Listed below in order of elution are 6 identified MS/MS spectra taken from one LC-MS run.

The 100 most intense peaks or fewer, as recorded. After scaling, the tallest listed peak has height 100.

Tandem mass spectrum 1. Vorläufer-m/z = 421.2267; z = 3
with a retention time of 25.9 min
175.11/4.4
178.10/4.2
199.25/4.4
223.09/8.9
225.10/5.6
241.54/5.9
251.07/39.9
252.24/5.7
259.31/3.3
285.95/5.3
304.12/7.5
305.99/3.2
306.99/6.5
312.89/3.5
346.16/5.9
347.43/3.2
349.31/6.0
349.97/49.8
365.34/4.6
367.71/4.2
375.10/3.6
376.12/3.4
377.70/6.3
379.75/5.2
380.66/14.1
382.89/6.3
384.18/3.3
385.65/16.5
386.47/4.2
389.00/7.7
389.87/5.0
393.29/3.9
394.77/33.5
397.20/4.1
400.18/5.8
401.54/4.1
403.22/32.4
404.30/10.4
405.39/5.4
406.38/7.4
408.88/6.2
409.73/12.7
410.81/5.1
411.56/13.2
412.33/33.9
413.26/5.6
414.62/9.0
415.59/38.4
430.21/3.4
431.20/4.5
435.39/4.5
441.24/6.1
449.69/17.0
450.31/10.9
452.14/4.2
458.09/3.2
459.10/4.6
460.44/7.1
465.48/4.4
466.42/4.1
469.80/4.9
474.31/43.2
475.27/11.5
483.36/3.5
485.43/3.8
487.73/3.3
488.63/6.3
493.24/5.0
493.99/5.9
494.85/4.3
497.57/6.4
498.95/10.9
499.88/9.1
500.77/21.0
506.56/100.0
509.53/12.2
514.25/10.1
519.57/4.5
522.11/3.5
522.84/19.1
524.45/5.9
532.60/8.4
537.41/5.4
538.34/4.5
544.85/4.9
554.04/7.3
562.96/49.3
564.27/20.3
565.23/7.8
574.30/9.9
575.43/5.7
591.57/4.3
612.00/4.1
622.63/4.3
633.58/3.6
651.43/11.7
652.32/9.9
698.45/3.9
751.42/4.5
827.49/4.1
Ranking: {"HLLAESHAVER": "very strong"}
Formula: C54H88N18O17
Calculated mass: 1260.6575 Da
Precursor error: +0.6 ppm
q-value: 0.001
Residues whose order the peaks leave open: none
Explained peaks: y1 at 175.11 | a2 at 223.09 | b2 at 251.07 | y2 at 304.12 | y6++ at 349.97 | b7-H2O++ at 385.65 | b7++ at 394.77 | y3 at 403.22 | y3 isotope at 404.30 | y7++ at 414.62 | p-H2O+++ at 415.59 | y8++ at 449.69 | y4 at 474.31 | y4 isotope at 475.27 | y9++ at 506.56 | y10++ at 562.96 | b5 at 564.27 | b5 isotope at 565.23 | b6 at 651.43 | y6 at 698.45 | y7 at 827.49

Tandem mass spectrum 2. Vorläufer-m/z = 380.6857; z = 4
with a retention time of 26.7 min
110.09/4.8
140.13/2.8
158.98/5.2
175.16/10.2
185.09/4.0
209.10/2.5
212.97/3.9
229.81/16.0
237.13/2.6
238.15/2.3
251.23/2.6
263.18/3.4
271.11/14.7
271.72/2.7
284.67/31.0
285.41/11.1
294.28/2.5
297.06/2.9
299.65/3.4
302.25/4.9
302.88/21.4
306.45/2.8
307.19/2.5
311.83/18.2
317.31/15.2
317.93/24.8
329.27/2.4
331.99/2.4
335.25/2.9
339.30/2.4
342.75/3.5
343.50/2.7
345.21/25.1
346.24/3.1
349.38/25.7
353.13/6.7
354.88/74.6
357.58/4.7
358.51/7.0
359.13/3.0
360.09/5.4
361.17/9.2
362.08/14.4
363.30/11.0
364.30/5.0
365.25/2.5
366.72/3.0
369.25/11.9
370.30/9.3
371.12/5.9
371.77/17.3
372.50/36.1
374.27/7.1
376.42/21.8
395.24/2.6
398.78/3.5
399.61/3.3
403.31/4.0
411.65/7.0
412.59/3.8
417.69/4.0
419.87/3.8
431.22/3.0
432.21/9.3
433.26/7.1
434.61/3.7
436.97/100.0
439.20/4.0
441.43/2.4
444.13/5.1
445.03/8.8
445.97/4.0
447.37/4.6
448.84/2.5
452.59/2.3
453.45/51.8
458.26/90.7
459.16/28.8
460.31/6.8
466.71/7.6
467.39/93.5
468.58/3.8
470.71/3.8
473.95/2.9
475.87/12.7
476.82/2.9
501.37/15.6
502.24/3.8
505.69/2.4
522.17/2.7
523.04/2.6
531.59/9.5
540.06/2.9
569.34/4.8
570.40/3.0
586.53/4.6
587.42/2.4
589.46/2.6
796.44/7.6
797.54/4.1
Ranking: {"(-17.03)-QTGYHQVHQPWR": "very strong"}
Formula: C69H94N22O18
Calculated mass: 1518.7116 Da
Precursor error: +1.3 ppm
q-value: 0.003
Residues whose order the peaks leave open: Q1-T2, G3-H5, Q6-Q9
Explained peaks: immonium H at 110.09 | y1 at 175.16 | y3++ at 229.81 | b9+++ at 354.88 | y2 at 361.17 | p-H2O++++ at 376.42 | y10+++ at 436.97 | y3 at 458.26 | y3 isotope at 459.16 | y7++ at 475.87 | b9++ at 531.59

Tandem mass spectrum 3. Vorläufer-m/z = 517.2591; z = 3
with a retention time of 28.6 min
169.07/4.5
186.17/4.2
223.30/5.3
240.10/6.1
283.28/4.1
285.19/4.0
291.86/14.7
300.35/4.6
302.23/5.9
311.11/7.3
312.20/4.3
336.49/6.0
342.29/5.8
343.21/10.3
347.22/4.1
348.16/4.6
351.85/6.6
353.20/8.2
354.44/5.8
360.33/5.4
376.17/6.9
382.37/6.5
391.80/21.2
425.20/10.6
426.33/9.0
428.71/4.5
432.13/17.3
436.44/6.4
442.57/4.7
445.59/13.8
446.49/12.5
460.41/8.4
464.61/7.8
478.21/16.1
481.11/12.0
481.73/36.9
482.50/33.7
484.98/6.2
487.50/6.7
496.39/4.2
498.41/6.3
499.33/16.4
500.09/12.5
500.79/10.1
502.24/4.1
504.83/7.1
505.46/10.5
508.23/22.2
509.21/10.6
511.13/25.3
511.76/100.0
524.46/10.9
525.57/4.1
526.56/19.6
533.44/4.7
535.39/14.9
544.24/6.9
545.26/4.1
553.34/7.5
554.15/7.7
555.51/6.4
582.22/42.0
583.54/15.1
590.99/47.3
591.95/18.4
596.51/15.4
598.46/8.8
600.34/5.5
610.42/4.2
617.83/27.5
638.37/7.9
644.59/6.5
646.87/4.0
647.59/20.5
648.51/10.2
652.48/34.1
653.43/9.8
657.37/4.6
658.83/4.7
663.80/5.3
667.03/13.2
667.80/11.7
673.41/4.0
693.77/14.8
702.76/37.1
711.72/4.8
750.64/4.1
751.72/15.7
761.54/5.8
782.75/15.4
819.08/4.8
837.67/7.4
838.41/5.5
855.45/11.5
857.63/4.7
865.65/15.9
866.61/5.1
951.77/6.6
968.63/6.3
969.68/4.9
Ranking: {"(-17.03)-QQLENGDSLHGAVAK": "very strong"}
Formula: C65H104N20O24
Calculated mass: 1548.7532 Da
Precursor error: +1.4 ppm
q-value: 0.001
Residues whose order the peaks leave open: Q1-L3, E4-N5, G6-D7, A12-V13
Explained peaks: y6++ at 291.86 | b3 at 353.20 | y8++ at 391.80 | y5 at 445.59 | y10++ at 478.21 | b11++ at 582.22 | b5 at 596.51 | b13++ at 667.03 | b14-H2O++ at 693.77 | b14++ at 702.76 | y8 at 782.75 | b8 at 855.45 | b9 at 968.63 | b9 isotope at 969.68

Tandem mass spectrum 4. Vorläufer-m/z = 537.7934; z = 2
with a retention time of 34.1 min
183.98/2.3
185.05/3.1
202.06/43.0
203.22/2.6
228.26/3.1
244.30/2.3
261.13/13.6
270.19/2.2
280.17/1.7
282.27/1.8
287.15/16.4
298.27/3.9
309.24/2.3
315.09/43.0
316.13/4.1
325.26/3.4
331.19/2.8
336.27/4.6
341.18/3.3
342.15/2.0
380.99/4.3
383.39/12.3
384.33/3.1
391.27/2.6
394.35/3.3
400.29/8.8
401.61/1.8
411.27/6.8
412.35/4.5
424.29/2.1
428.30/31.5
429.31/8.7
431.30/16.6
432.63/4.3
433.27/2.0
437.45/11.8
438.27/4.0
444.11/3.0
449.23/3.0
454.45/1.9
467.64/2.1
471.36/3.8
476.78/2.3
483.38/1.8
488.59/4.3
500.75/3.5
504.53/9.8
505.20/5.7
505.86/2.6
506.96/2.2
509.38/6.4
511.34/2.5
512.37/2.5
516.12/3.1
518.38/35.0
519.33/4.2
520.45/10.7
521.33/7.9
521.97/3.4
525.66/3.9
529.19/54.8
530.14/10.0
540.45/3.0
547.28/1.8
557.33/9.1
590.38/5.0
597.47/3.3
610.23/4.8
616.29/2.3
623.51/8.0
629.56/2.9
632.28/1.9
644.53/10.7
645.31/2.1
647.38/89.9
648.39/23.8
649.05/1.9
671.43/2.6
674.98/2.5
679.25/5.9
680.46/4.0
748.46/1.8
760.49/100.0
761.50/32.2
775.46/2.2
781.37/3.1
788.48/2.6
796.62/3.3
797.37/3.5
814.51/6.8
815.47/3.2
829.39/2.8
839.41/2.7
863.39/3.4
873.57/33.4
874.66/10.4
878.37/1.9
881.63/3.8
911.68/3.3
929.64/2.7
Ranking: {"SNIIESAVNK": "very strong"}
Formula: C45H79N13O17
Calculated mass: 1073.5717 Da
Precursor error: +0.5 ppm
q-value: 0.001
Residues whose order the peaks leave open: S1-N2, A7-V8, N9-K10
Explained peaks: b2-NH3 at 185.05 | b2 at 202.06 | y2 at 261.13 | a3 at 287.15 | b3-NH3 at 298.27 | b3 at 315.09 | a4 at 400.29 | b4-NH3 at 411.27 | b4 at 428.30 | b4 isotope at 429.31 | y4 at 431.30 | y8++ at 437.45 | y5 at 518.38 | y5 isotope at 519.33 | p-H2O++ at 529.19 | b5 at 557.33 | b6 at 644.53 | y6 at 647.38 | y6 isotope at 648.39 | y7 at 760.49 | y7 isotope at 761.50 | b8 at 814.51 | b8 isotope at 815.47 | y8 at 873.57 | y8 isotope at 874.66

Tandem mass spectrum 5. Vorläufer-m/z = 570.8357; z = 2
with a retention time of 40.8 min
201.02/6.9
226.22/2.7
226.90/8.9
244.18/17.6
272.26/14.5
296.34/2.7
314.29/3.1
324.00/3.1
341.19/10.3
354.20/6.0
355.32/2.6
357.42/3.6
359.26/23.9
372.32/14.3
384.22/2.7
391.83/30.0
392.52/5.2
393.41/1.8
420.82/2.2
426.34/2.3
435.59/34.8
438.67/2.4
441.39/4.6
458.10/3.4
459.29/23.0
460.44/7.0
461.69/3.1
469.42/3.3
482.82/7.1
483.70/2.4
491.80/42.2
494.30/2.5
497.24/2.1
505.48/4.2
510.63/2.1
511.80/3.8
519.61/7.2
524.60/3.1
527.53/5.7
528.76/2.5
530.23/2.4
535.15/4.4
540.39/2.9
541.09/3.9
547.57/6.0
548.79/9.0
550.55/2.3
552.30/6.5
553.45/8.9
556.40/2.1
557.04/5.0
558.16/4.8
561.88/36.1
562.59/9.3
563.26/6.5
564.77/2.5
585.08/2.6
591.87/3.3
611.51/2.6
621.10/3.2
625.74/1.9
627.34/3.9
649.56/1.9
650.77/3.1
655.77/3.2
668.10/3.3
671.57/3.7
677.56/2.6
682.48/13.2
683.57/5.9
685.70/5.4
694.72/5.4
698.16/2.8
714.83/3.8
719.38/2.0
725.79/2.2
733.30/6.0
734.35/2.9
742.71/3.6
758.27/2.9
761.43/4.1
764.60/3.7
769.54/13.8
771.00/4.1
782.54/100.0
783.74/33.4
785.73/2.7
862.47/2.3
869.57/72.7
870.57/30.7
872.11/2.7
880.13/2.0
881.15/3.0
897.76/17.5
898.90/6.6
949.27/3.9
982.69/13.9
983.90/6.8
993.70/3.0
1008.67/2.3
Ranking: {"SAISPILSQPK": "very strong"}
Formula: C51H89N13O16
Calculated mass: 1139.6550 Da
Precursor error: +1.6 ppm
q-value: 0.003
Residues whose order the peaks leave open: S1-A2, P5-L7, P10-K11
Explained peaks: y2-H2O at 226.22 | y2 or a3 at 244.18 | b3 at 272.26 | b4-H2O at 341.19 | b4 at 359.26 | y3 at 372.32 | y7++ at 391.83 | y8++ at 435.59 | y4 at 459.29 | y4 isotope at 460.44 | y9++ at 491.80 | p-H2O++ at 561.88 | b7 at 682.48 | b7 isotope at 683.57 | y7-H2O at 764.60 | b8 at 769.54 | y7 at 782.54 | y8 at 869.57 | y8 isotope at 870.57 | b9 at 897.76 | b9 isotope at 898.90 | y9 at 982.69

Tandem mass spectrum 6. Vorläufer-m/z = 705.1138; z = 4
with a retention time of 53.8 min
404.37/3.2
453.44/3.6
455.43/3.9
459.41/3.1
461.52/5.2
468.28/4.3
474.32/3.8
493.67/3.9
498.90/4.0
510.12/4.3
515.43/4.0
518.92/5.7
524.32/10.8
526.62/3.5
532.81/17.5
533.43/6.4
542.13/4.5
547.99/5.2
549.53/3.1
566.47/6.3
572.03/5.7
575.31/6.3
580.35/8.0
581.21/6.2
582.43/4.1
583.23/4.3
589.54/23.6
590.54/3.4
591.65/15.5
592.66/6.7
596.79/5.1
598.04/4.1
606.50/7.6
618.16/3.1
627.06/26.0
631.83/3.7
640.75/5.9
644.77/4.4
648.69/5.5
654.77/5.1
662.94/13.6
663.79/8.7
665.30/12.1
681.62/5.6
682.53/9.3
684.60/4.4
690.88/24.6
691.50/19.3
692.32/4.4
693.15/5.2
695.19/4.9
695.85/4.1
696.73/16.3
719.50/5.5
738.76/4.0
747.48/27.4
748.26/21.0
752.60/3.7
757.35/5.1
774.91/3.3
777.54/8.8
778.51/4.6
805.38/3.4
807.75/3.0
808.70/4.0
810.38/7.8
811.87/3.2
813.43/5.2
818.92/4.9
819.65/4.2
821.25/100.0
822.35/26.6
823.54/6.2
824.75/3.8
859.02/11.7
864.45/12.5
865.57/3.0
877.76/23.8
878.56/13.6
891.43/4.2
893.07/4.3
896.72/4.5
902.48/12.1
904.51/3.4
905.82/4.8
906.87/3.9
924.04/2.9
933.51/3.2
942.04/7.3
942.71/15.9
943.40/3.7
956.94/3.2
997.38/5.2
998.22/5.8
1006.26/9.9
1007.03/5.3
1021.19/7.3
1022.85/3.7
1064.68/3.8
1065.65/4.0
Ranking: {"LNGHQQEQELFLQAFEKPTQIYR": "very strong"}
Formula: C127H193N35O38
Calculated mass: 2816.4246 Da
Precursor error: +0.5 ppm
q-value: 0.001
Residues whose order the peaks leave open: G3-E7, Q8-E9, F15-K17, P18-R23
Explained peaks: b9++ at 532.81 | b10++ at 589.54 | y9++ at 591.65 | y10++ at 627.06 | b11++ at 662.94 | y11++ at 690.88 | y12++ at 747.48 | y6 at 777.54 | y6 isotope at 778.51 | y13++ at 821.25 | y21+++ at 864.45 | y14++ at 877.76 | y22+++ at 902.48 | y16++ at 1006.26

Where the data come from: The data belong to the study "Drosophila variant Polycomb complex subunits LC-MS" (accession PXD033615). Sample species: Drosophila melanogaster. Experimental condition: material: embryo nuclear extract; time: 12 to 24 h embryos; treatment: bait Jarid2; genotype: BioTAP-tagged transgenic line; method: BioTAP-XL affinity purification. Proteolysis was carried out with trypsin. The peptide ions were fragmented by CID. Fragment tolerance: 0.5 m/z.